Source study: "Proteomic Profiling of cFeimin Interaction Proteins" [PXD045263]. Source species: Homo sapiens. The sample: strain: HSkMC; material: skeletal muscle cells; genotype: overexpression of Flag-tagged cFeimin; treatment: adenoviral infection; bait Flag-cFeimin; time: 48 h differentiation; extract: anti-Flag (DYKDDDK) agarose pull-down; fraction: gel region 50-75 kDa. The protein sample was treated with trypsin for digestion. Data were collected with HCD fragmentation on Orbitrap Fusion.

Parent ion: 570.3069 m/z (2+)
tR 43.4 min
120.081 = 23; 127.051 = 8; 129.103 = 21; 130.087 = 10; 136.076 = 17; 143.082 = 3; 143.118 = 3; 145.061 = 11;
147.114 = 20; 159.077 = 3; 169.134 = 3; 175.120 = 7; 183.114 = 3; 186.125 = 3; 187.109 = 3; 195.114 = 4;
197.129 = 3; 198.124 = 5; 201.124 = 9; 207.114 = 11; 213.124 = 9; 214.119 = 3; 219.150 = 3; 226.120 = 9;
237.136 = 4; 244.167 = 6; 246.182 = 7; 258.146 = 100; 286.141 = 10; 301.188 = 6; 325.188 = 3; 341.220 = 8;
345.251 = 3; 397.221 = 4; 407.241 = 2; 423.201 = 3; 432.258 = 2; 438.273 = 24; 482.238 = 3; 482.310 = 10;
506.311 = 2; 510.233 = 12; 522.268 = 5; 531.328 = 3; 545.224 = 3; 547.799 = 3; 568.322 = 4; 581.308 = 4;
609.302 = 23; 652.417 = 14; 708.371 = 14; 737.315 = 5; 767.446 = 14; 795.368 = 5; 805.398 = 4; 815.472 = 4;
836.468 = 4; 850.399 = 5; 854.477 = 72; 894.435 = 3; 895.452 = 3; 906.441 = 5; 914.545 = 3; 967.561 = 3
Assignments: [(147.114, "y1 +K"), (246.182, "y2 +V"), (345.251, "y3 +V"), (482.310, "y4 +H"), (652.417, "y6 +GI"), (767.446, "y7 +D"), (854.477, "y8 +S"), (967.561, "y9 +L"), (286.141, "b2 +[+57.0215]-DL"), (545.224, "b5 +SDG"), (795.368, "b7 +IH"), (894.435, "b8 +V"), (129.103, "y1-H2O"), (130.087, "y1-NH3"), (836.468, "y8-H2O"), (145.061, "a1"), (258.146, "a2"), (183.114, "int(LS-H2O)"), (201.124, "int(LS)"), (237.136, "int(HV)"), (407.241, "int(GIHV)"), (423.201, "int(DGIH)")]
ID: [+57.0215]-DLSDGIHVVK, 60%; or D[+57.0215]LSDGIHVVK, 25%
Source protein: Cytoskeleton-associated protein 4 (CKAP4, Q07065); Location: 214-223; Neutral mass: 1138.599 Da